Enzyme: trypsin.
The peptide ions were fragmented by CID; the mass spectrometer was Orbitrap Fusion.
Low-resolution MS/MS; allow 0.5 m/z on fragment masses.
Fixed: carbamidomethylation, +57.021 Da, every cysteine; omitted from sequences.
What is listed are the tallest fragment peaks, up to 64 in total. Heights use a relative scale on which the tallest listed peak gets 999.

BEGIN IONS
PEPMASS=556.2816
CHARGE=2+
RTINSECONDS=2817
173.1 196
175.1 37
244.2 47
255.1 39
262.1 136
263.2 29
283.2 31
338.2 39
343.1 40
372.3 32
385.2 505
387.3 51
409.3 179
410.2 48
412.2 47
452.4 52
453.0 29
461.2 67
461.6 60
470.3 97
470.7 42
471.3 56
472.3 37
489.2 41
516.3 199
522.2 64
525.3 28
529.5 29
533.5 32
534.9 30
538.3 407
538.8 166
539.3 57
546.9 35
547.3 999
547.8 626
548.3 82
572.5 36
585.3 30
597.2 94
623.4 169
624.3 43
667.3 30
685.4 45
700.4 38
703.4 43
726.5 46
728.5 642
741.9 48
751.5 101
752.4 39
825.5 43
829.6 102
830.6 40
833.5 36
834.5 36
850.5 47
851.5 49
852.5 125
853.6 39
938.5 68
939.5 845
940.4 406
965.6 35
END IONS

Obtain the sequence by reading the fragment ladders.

The precursor sits at m/z 556.2816 with charge 2+, so the neutral mass is 1110.549 Da.

Take water plus a proton (19.018) as the start and read the y series from the C-terminus:
y2 262.1: +243.1 = a gap, perhaps D + K/Q, or E + N, or G + W, or R + S
y3 409.3: +147.2 = F
y4 522.2: +112.9 = L/I
y5 623.4: +101.2 = T
y6 751.5: +128.1 = K/Q
y7 852.5: +101.0 = T
y8 939.5: +87.0 = S
Interval from the last y ion to the full peptide (MH+): 172.1 = a gap, perhaps A + T, or D + G

With a proton (1.007) as the starting point, the b ladder from the N-terminus reads:
b2 173.1: +172.1 = a gap, perhaps A + T, or D + G
b ion 489.2: +316.1 = a gap, perhaps C(+57.02) + R
b ion 703.4: +214.2 = a gap, perhaps D + V, or L/I + T
b ion 850.5: +147.1 = F
b ion 965.6: +115.1 = D
How far from the last b ion to MH+ minus water? 127.9 = K/Q

These steps get as far as {172.1}ST(K/Q)TLFD(K/Q), leaving the gaps open. I and L are not distinguished.

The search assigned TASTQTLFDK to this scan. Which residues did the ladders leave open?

The gap of 172.1 is TA, calculated 172.085.
Peptide mass: 1110.556 Da (calculated).

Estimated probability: 99%
Marked peaks: 173.1 -> b2, 244.2 -> y2-H2O, 262.1 -> y2, 409.3 -> y3, 410.2 -> y3 iso1, 470.3 -> y8 2+, 489.2 -> b5, 522.2 -> y4, 547.3 -> precursor-H2O 2+, 623.4 -> y5, 624.3 -> y5 iso1, 685.4 -> b7-H2O, 703.4 -> b7, 751.5 -> y6, 752.4 -> y6 iso1, 833.5 -> b8-NH3, 834.5 -> y7-H2O, 850.5 -> b8, 852.5 -> y7, 853.6 -> y7 iso1, 939.5 -> y8, 940.4 -> y8 iso1, 965.6 -> b9